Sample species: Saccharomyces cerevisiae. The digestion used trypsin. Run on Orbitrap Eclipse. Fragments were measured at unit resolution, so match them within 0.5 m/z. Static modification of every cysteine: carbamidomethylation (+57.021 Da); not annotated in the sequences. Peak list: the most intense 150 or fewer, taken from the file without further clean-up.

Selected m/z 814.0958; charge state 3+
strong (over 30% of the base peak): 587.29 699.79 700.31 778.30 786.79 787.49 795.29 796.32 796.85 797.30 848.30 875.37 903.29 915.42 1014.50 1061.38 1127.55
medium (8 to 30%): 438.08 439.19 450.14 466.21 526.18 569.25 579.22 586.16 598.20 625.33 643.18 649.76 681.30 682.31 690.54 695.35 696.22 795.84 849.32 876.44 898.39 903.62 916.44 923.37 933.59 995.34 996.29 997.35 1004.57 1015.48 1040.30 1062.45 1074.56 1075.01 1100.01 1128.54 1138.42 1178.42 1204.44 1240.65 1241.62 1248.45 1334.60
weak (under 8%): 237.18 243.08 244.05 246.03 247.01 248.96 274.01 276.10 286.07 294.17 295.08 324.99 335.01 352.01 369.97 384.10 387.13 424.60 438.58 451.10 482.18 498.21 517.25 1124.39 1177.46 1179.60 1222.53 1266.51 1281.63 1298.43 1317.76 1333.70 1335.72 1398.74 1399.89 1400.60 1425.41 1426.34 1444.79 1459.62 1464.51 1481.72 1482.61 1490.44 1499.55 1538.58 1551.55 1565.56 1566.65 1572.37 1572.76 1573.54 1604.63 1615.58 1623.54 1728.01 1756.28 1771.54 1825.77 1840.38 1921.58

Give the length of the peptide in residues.
25 residues.

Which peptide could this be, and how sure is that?
LEPGTAIGAIGAQSIGEPGTQMTLK
Assignment confidence: 0.99
Lower-ranked matches: none

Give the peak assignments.
875.37 -> y8; 1061.38 -> y10; 778.30 -> y7; 923.37 -> b10; 876.44 -> y8 13C; 681.30 -> b15-H2O²⁺; 438.08 -> y8²⁺; 695.35 -> y13²⁺; 690.54 -> b15²⁺; 1004.57 -> y9; 1062.45 -> y10 13C; 1040.30 -> b22²⁺; 1100.01 -> y23²⁺; 569.25 -> b6; 526.18 -> b12²⁺; 1138.42 -> b24-H2O²⁺; 1266.51 -> b14; 517.25 -> b12-H2O²⁺; 498.21 -> b5; 1566.65 -> b17 13C; 1565.56 -> b17; 1499.55 -> y15-H2O

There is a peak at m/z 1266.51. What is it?
The annotation at m/z 1266.51 is b14, which stands for the first 14 residues (LEPGTAIGAIGAQS), charge 1+.

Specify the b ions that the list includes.
b5, b6, b10, b12, b14, b15, b17 and b22.

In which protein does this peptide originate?
DNA-directed RNA polymerase III subunit RPC1 (RPO31, P04051), residues 1083 to 1107.